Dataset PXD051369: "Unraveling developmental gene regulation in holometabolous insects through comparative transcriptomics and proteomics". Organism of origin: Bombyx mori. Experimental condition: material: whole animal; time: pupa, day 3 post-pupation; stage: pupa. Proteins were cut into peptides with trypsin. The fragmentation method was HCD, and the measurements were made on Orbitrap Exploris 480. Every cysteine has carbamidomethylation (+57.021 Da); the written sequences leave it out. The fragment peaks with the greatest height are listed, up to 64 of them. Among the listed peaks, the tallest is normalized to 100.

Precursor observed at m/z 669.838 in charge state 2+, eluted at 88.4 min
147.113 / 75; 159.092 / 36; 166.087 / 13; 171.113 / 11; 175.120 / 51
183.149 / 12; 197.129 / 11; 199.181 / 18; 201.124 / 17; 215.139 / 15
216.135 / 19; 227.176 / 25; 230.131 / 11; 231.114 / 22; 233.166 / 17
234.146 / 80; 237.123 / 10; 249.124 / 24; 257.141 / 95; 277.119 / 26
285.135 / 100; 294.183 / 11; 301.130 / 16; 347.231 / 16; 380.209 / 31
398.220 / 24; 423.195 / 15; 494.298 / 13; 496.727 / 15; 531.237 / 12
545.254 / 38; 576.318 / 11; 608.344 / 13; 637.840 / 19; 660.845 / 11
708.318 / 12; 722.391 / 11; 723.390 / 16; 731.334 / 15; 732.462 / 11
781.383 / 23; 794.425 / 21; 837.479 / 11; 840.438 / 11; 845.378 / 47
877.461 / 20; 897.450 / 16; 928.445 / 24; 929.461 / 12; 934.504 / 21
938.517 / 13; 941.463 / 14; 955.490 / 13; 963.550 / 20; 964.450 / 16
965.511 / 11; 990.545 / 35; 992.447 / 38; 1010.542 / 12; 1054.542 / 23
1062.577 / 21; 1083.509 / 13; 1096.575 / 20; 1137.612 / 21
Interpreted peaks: 147.113 (y1 +K), 234.146 (y2 +S), 347.231 (y3 +I), 494.298 (y4 +F), 608.344 (y5 +N), 794.425 (y6 +W), 941.463 (y7 +M[+15.9949]), 1054.542 (y8 +I), 285.135 (b2 +HF), 398.220 (b3 +I), 545.254 (b4 +M[+15.9949]), 731.334 (b5 +W), 845.378 (b6 +N), 423.195 (b6^2), 992.447 (b7 +F), 496.727 (b7^2), 216.135 (y2-H2O), 877.461 (y7-CH4SO), 990.545 (y8-CH4SO), 1137.612 (y9-CH4SO), 380.209 (b3-H2O), 781.383 (b6-CH4SO), 928.445 (b7-CH4SO), 257.141 (a2), 964.450 (a7), 637.840 (prec-CH4SO^2), 201.124 (internal IS), 301.130 (internal WN), 159.092 (Imm-W)
Assignment: HFIM[+15.9949]WNFISK
Confidence in the match: 99%
Close rivals: none in contention
Mods: oxidation on M4
Formula: C65H91N15O14S
Theoretical neutral mass: 1337.6591 Da
Share of listed intensity explained: 62%
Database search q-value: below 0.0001
Measured neutral mass: 1337.661 Da